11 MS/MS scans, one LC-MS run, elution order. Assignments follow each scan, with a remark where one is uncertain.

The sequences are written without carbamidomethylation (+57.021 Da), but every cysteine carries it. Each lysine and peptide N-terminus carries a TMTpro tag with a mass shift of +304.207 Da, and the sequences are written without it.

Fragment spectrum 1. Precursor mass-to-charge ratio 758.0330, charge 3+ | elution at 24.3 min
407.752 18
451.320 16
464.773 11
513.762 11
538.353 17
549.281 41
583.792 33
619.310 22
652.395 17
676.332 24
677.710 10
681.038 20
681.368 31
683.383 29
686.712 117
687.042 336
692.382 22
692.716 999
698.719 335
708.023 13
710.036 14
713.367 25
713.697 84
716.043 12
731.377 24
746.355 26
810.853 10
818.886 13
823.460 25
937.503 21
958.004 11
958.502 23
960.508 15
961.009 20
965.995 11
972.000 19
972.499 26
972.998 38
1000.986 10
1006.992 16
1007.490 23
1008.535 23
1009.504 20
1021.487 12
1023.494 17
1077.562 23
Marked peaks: 451.320: y1 +K; 538.353: y2 +S; 652.395: y3 +N; 823.460: y5 +GN; 937.503: y6 +N; 1008.535: y7 +A; 513.762: b5^2+; 549.281: b6^2+ +A; 810.853: b11^2+; 1077.562: y8-98; 407.752: b4-98^2+; 464.773: b5-98^2+; 583.792: b7-98^2+; 619.310: b8-98^2+; 676.332: b9-98^2+; 818.886: b12-98^2+
Sequence: RRQS(+79.97)NAS(+79.97)ANGNNSK (0.90)
Modifications: phosphorylation on S4 and phosphorylation on S7 | Protein: Protein transport protein Sec61 subunit beta (PF3D7_0821800, C0H4W6)

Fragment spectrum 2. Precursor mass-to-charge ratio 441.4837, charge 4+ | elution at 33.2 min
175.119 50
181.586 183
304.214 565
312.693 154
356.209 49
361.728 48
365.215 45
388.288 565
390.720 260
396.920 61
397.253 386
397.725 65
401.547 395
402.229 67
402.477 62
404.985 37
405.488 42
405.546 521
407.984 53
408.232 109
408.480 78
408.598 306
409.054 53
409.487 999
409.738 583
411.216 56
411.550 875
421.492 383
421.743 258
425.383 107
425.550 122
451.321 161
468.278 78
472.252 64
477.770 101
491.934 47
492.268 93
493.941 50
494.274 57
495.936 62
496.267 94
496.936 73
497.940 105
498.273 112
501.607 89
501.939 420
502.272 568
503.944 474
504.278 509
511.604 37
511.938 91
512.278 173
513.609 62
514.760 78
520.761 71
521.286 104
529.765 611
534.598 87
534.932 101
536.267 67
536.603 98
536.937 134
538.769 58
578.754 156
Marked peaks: 451.321: y1 +K; 304.214: y2^2+ +R; 361.728: y3^2+ +D; 468.278: b1 +Y; 312.693: b2^2+ +R; 356.209: b3^2+ +S; 578.754: b6^2+ +S(+79.97)YD; 477.770: y5-98^2+; 521.286: y6-98^2+; 390.720: b4-98^2+; 472.252: b5-98^2+; 529.765: b6-98^2+
Sequence: YRSS(+79.97)YDRK (0.80) / YRS(+79.97)SYDRK (0.15)
Protein: Serine/arginine-rich splicing factor 12 (PF3D7_0503300, Q8I468)

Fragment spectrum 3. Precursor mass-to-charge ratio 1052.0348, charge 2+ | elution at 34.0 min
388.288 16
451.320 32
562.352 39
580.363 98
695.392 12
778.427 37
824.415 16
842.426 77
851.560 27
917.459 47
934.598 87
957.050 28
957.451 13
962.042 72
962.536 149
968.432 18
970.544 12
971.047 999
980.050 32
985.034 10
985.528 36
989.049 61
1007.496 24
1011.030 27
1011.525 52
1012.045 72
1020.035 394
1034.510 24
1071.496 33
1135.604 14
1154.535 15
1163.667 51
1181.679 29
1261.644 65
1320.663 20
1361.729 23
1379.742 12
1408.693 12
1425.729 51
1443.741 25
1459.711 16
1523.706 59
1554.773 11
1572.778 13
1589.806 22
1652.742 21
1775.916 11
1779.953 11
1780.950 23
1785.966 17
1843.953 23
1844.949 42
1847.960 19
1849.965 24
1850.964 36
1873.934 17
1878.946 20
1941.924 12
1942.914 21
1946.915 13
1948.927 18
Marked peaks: 451.320: y1 +K; 580.363: y2 +E; 695.392: y3 +D; 842.426: y4 +M(+15.99); 957.451: y5 +D; 1071.496: y6 +N; 851.560: b2 +NK; 1261.644: b5 +T(+79.97)ND; 1523.706: b7 +M(+15.99)D; 1652.742: b8 +E; 562.352: y2-18; 778.427: y4-64; 824.415: y4-18; 1007.496: y6-64; 1154.535: y7-98; 934.598: b3-98; 1163.667: b5-98; 1425.729: b7-98; 1459.711: b7-64; 1554.773: b8-98; 1020.035: p-64^2+
Sequence: NKT(+79.97)NDM(+15.99)DEK (0.99)
Modifications: phosphorylation on T3 and oxidation on M6 | Protein: Secreted ookinete protein, putative (PF3D7_0108700, Q8I255)

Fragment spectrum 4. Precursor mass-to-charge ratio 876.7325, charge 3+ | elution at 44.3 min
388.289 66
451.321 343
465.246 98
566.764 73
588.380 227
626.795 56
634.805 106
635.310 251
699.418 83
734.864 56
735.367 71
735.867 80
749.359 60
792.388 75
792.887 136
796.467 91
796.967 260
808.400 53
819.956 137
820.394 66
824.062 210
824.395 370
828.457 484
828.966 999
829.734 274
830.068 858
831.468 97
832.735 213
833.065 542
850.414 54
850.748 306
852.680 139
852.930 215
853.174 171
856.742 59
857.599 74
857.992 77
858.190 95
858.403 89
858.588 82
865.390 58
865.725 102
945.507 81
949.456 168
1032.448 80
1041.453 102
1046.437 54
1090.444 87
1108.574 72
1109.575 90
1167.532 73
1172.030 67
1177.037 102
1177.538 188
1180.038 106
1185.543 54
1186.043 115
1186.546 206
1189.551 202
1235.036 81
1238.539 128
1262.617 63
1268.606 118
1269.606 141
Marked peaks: 451.321: y1 +K; 588.380: y2 +H; 831.468: y4 +DQ; 945.507: y5 +N; 1108.574: y6 +Y; 1268.606: y7 +C; 634.805: y7^2+; 734.864: y9^2+ +SI; 465.246: b1 +C; 1046.437: b6; 699.418: y3-17; 635.310: b3-98; 749.359: b4-98; 820.394: b5-98; 1262.617: b9-98; 735.367: y9^2+ isotope; 735.867: y9^2+ 2nd isotope; 1109.575: y6 isotope; 1269.606: y7 isotope
Sequence: CTS(+79.97)NAQNSICYNDQHK (0.70) / CT(+79.97)SNAQNSICYNDQHK (0.25)
Protein: Uncharacterized protein (PF3D7_1440000, Q8IL70)

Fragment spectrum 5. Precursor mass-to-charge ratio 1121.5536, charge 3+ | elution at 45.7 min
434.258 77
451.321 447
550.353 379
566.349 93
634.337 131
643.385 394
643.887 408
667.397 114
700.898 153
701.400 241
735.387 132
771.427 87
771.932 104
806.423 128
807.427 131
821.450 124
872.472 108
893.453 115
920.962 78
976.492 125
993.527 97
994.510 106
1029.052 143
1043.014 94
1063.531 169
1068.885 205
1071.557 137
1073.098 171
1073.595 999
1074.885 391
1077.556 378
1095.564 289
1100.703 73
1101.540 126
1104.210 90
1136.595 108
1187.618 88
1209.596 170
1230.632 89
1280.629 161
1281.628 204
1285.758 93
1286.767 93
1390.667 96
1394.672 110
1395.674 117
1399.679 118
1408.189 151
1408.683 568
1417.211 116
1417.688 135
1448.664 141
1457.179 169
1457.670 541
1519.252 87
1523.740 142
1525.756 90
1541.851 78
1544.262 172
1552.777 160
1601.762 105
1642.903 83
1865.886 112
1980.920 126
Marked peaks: 451.321: y1 +K; 566.349: y2 +D; 667.397: y3 +T; 550.353: y4^2+ +K; 1285.758: y6 +AD; 643.385: y6^2+; 700.898: y7^2+ +D; 920.962: y11^2+; 434.258: b1 +E; 634.337: b3 +EA; 735.387: b4 +T; 806.423: b5 +A; 893.453: b6 +S; 994.510: b7 +T; 1209.596: b10 +SGA; 1280.629: b11 +A; 1394.672: b12 +N; 771.427: y9-17^2+; 821.450: y10-98^2+; 976.492: b7-18; 1063.531: b8-18; 643.887: y6^2+ isotope; 701.400: y7^2+ isotope; 771.932: y9-17^2+ isotope; 807.427: b5 isotope; 1281.628: b11 isotope; 1286.767: y6 isotope; 1395.674: b12 isotope
Sequence: EEATASTSGAANQTT(+79.97)GTDADKTDK (0.45) / EEATASTSGAANQTTGT(+79.97)DADKTDK (0.45) / EEATASTSGAANQT(+79.97)TGTDADKTDK (0.05)
Protein: Polyadenylate-binding protein (PF3D7_1224300, Q8I5H4)

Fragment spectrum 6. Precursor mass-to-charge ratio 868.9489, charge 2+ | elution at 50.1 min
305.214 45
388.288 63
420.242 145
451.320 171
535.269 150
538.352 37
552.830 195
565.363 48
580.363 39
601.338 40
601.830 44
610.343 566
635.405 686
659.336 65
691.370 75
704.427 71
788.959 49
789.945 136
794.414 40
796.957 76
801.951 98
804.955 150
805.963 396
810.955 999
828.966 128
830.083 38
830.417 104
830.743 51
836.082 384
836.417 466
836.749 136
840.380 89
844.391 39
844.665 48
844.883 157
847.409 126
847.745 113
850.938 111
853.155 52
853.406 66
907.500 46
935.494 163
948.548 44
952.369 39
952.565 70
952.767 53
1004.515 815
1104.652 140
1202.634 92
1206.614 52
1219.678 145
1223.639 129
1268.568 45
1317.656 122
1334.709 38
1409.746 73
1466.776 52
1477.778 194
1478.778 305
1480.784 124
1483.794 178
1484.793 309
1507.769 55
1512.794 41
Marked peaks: 451.320: y1 +K; 538.352: y2 +S; 635.405: y3 +P; 1202.634: y7; 1317.656: y8 +D; 659.336: y8^2+; 420.242: b1 +D; 535.269: b2 +D; 691.370: b3 +R; 935.494: b5 +MI; 704.427: y4-98; 948.548: y6-98; 1104.652: y7-98; 552.830: y7-98^2+; 1219.678: y8-98; 610.343: y8-98^2+; 1004.515: b6-98; 1268.568: b8-18; 907.500: a5; 305.214: intact tag
Sequence: DDRMIS(+79.97)PSK (0.99)
Modifications: phosphorylation on S6 | Protein: Uncharacterized protein (PF3D7_0704300, A0A143ZVW7)

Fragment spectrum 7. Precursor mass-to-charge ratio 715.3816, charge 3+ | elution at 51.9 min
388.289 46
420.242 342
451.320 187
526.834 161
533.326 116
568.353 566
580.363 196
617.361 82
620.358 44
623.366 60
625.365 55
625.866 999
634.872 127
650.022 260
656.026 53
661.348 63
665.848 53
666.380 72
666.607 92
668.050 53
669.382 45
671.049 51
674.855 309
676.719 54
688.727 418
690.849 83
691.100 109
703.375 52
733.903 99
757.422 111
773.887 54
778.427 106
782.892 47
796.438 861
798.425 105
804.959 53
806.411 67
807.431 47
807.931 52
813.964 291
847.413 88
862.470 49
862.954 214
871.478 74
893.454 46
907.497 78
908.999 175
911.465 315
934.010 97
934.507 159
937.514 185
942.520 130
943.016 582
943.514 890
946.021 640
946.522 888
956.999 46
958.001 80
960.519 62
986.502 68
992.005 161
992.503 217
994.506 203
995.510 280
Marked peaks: 451.320: y1 +K; 580.363: y2 +E; 796.438: y4 +SE; 911.465: y5 +D; 806.411: y8^2+ +SKT(+79.97); 862.954: y9^2+ +I; 420.242: b1 +D; 533.326: b2 +I; 620.358: b3 +S; 526.834: b4^2+ +K; 674.855: b6^2+ +T(+79.97)D; 782.892: b8^2+ +SE; 847.413: b9^2+ +E; 778.427: y4-18; 893.454: y5-18; 994.506: y6-98; 757.422: y8-98^2+; 813.964: y9-98^2+; 568.353: b5-98^2+; 625.866: b6-98^2+; 665.848: b6-18^2+; 669.382: b7-98^2+; 733.903: b8-98^2+; 773.887: b8-18^2+; 798.425: b9-98^2+
Sequence: DISKT(+79.97)DSEEK (0.99)
Modifications: phosphorylation on T5

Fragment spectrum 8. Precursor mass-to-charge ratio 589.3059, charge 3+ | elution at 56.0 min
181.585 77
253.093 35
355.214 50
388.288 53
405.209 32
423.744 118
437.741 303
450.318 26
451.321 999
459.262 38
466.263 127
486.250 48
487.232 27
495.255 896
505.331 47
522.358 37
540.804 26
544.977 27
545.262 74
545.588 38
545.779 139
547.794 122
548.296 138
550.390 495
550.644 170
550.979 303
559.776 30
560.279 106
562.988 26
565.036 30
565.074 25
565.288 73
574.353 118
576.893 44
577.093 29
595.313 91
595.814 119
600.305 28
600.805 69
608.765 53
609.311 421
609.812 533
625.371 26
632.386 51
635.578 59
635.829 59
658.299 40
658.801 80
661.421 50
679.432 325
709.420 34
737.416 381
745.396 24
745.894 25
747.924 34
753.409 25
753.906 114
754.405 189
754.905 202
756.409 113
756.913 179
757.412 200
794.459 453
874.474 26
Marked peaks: 451.321: y1 +K; 550.390: y2 +V; 679.432: y3 +E; 794.459: y4 +D; 466.263: y5^2+ +H; 547.794: y6^2+ +Y; 505.331: b2 +SL; 608.765: b7^2+; 658.299: b8^2+ +V; 661.421: y3-18; 574.353: b3-98; 737.416: b4-98; 874.474: b5-98; 437.741: b5-98^2+; 495.255: b6-98^2+; 559.776: b7-98^2+; 609.311: b8-98^2+; 253.093: int HD; 548.296: y6^2+ isotope; 609.812: b8-98^2+ isotope
Sequence: SLS(+79.97)YHDEVK (0.95)
Modifications: phosphorylation on S3 | Protein: Uncharacterized protein (PF3D7_1464500, Q8IKJ2)

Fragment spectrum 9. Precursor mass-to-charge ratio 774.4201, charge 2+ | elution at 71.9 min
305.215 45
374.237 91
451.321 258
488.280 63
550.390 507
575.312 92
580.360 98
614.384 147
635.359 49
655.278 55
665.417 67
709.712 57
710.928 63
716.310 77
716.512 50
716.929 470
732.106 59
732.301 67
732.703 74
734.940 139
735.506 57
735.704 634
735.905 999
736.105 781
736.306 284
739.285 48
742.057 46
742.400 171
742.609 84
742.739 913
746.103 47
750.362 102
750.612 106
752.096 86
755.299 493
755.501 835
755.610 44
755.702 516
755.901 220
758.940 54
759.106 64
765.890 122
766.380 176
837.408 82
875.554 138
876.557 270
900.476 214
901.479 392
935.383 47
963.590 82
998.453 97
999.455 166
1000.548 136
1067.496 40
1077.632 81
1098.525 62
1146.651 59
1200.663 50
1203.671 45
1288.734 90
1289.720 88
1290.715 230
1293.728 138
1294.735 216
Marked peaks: 451.321: y1 +K; 550.390: y2 +V; 665.417: y3 +D; 875.554: y5 +PL; 998.453: b6; 488.280: b2-98; 575.312: b3-98; 655.278: b3-18; 900.476: b6-98; 305.215: intact tag
Sequence: S(+79.97)NSPLDVK (0.75) / SNS(+79.97)PLDVK (0.15)
Protein: Succinate dehydrogenase subunit 4, putative (PF3D7_1010300, Q8IJU2)

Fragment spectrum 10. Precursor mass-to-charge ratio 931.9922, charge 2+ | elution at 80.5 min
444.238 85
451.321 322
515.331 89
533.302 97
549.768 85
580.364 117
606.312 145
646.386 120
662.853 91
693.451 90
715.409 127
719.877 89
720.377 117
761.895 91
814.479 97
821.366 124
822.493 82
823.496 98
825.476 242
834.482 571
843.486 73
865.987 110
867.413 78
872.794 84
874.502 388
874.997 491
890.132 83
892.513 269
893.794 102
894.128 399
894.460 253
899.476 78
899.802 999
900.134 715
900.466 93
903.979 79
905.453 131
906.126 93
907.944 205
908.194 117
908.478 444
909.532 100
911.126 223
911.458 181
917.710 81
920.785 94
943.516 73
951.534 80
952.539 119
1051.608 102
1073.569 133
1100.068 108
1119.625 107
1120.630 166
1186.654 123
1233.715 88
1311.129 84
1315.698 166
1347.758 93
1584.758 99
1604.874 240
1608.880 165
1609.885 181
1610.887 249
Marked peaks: 451.321: y1 +K; 580.364: y2 +E; 693.451: y3 +I; 822.493: y4 +E; 951.534: y5 +E; 533.302: b2 +NN; 646.386: b3 +I; 1119.625: y7-98; 715.409: b4-98; 814.479: b5-98; 943.516: b6-98
Sequence: NNIS(+79.97)VEEIEK (0.90)
Modifications: phosphorylation on S4 | Protein: Uncharacterized protein (PF3D7_1206300, A0A143ZZM5)

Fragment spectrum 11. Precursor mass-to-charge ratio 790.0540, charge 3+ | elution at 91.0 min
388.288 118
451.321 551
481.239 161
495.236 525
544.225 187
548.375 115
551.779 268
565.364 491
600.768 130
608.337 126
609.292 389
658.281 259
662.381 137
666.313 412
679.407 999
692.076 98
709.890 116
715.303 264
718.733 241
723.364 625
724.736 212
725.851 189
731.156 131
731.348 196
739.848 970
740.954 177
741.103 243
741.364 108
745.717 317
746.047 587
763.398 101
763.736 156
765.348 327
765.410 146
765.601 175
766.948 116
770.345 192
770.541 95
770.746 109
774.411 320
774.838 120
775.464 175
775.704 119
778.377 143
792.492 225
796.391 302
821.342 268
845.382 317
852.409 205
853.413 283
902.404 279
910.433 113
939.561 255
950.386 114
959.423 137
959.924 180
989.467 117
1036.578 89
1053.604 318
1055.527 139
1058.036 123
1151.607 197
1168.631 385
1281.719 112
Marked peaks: 451.321: y1 +K; 565.364: y2 +N; 679.407: y3 +N; 792.492: y4 +L; 939.561: y5 +F; 1053.604: y6 +N; 1168.631: y7 +D; 1281.719: y8 +I; 709.890: y9^2+ +H; 774.411: y10^2+ +E; 821.342: b4; 950.386: b5 +E; 544.225: b6^2+ +H; 600.768: b7^2+ +I; 658.281: b8^2+ +D; 715.303: b9^2+ +N; 845.382: b11^2+ +FL; 902.404: b12^2+ +N; 959.423: b13^2+ +N; 662.381: y3-17; 775.464: y4-17; 1036.578: y6-17; 1151.607: y7-17; 765.410: y10-18^2+; 608.337: b3-98; 723.364: b4-98; 852.409: b5-98; 989.467: b6-98; 495.236: b6-98^2+; 551.779: b7-98^2+; 609.292: b8-98^2+; 666.313: b9-98^2+; 739.848: b10-98^2+; 796.391: b11-98^2+; 853.413: b12-98^2+; 910.433: b13-98^2+; 959.924: b13^2+ isotope
Sequence: YGT(+79.97)DEHIDNFLNNK (0.99)
Modifications: phosphorylation on T3 | Protein: Calponin homology domain-containing protein, putative (PF3D7_1447800, Q8IKZ7)

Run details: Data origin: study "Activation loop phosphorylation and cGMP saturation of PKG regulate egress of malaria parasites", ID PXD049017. The biological source of the sample is Plasmodium falciparum 3D7. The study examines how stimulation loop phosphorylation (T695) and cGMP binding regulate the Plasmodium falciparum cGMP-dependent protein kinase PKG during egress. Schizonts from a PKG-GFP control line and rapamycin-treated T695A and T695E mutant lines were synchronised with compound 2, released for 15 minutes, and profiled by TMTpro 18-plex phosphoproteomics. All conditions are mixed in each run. The sample: strain: 3D7; material: schizonts; treatment: compound 2 for 2 h then washout for 15 min; extract: phosphopeptides (SMOAC TiO2 and Fe-NTA), high pH reversed-phase fraction; tmt mix: PKG-GFP control, pkg T695A and pkg T695E lines (rapamycin treated), 3 biological x 2 technical replicates; fraction: 4. Proteins were cut into peptides with trypsin. The fragmentation method was CID, and the measurements were made on Orbitrap Eclipse.